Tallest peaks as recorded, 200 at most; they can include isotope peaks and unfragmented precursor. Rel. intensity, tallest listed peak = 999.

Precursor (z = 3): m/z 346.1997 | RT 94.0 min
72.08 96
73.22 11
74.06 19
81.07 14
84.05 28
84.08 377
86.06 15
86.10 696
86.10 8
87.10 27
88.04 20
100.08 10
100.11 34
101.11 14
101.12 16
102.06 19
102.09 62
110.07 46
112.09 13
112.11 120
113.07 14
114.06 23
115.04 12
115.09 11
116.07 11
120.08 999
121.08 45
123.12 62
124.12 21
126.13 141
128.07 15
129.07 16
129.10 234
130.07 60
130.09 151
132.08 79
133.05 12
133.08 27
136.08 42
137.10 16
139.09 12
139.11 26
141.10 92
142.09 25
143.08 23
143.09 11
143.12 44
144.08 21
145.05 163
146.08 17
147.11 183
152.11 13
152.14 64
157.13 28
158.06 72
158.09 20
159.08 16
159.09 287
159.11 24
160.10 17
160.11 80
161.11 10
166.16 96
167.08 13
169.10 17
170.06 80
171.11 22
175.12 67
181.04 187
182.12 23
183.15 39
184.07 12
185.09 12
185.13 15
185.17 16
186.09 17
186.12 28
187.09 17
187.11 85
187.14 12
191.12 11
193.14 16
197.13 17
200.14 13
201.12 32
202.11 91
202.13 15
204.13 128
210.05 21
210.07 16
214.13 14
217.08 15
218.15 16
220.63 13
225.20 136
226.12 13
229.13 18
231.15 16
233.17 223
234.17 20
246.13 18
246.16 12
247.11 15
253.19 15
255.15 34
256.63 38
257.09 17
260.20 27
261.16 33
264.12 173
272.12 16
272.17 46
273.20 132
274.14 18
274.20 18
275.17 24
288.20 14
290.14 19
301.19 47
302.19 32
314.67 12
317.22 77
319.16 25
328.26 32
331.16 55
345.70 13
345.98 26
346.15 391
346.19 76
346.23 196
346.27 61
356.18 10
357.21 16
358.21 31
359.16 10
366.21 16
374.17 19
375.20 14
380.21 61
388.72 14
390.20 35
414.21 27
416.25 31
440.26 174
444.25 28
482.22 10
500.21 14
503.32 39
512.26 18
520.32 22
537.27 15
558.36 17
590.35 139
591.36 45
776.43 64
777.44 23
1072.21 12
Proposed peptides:
* FIWSK[+58.0055]GIK (0.75)
Precursor neutral mass: 1035.577 Da
Peaks accounted for: 147.11 [y1], 74.06 [y1(2+)], 260.20 [y2], 317.22 [y3], 159.11 [y3(2+)], 503.32 [y4], 590.35 [y5], 776.43 [y6], 388.72 [y6(2+)], 261.16 [b2], 129.10 [y1-H2O], 130.09 [y1-NH3], 380.21 [y6-NH3(2+)], 233.17 [a2], 331.16 [internal SK[+58.0055]G], 357.21 [internal K[+58.0055]GI], 444.25 [internal SK[+58.0055]GI], 84.08 [imm(K-NH3)], 86.10 [imm(L/I)], 101.11 [imm(K)], 120.08 [imm(F)], 159.09 [imm(W)], 87.10 [imm(L/I)+i], 121.08 [imm(F)+i], 160.10 [imm(W)+i], 234.17 [a2+i], 591.36 [y5+i]

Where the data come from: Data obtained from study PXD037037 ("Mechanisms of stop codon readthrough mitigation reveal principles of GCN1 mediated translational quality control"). Species in the dataset: Caenorhabditis elegans and Homo sapiens. Peptides were generated by digestion with trypsin. Setup: Q Exactive HF, HCD.